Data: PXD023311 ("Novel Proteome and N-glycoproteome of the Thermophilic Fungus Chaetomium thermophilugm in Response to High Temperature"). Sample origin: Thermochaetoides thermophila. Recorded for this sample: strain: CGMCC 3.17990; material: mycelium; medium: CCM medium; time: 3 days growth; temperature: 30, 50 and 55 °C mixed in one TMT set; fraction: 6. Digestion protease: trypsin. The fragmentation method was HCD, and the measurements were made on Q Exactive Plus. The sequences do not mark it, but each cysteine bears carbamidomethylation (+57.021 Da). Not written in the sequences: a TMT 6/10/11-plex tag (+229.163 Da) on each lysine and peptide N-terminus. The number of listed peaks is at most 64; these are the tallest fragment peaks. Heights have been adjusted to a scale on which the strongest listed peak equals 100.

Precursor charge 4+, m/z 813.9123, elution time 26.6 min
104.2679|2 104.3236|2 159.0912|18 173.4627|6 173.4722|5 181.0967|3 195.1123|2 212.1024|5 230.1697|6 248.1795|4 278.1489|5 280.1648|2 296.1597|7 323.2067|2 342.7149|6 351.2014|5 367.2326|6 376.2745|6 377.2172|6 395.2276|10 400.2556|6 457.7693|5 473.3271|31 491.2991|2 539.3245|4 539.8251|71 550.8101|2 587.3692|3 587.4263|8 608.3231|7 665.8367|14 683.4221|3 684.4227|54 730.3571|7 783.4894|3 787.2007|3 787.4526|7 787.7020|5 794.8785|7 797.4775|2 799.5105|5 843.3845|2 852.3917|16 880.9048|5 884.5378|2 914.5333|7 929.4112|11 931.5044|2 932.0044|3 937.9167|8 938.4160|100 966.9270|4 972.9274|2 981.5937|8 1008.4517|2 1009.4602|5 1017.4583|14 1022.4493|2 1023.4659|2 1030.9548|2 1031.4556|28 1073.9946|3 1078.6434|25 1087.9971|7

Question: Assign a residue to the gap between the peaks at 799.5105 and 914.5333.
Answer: Measured gap 115.0228 versus residue mass 115.0269: a match to aspartate (D).

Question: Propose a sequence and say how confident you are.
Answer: KPDDWDDEEDGDWIPPTVPNPK, confident, 99%

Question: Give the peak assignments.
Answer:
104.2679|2[unassigned] 104.3236|2[unassigned] 159.0912|18[imm W] 173.4627|6[unassigned] 173.4722|5[unassigned] 181.0967|3[unassigned] 195.1123|2[internal PP] 212.1024|5[internal PN] 230.1697|6[whole tag] 248.1795|4[unassigned] 278.1489|5[internal PPT-H2O] 280.1648|2[unassigned] 296.1597|7[internal PPT] 323.2067|2[unassigned] 342.7149|6[y4++] 351.2014|5[unassigned] 367.2326|6[unassigned] 376.2745|6[y1] 377.2172|6[unassigned] 395.2276|10[internal PPTV] 400.2556|6[b3++] 457.7693|5[b4++] 473.3271|31[y2] 491.2991|2[y7++] 539.3245|4[unassigned] 539.8251|71[y8++] 550.8101|2[b5++] 587.3692|3[y3] 587.4263|8[b1] 608.3231|7[b6++] 665.8367|14[b7++] 683.4221|3[unassigned] 684.4227|54[y4] 730.3571|7[b8++] 783.4894|3[y5] 787.2007|3[unassigned] 787.4526|7[unassigned] 787.7020|5[unassigned] 794.8785|7[b9++] 797.4775|2[unassigned] 799.5105|5[b3] 843.3845|2[b10-H2O++] 852.3917|16[b10++] 880.9048|5[b11++] 884.5378|2[y6] 914.5333|7[b4] 929.4112|11[b12-H2O++] 931.5044|2[unassigned] 932.0044|3[unassigned] 937.9167|8[unassigned] 938.4160|100[b12++] 966.9270|4[unassigned] 972.9274|2[unassigned] 981.5937|8[y7] 1008.4517|2[unassigned] 1009.4602|5[unassigned] 1017.4583|14[unassigned] 1022.4493|2[b13-H2O++] 1023.4659|2[unassigned] 1030.9548|2[unassigned] 1031.4556|28[b13++] 1073.9946|3[unassigned] 1078.6434|25[y8] 1087.9971|7[b14++]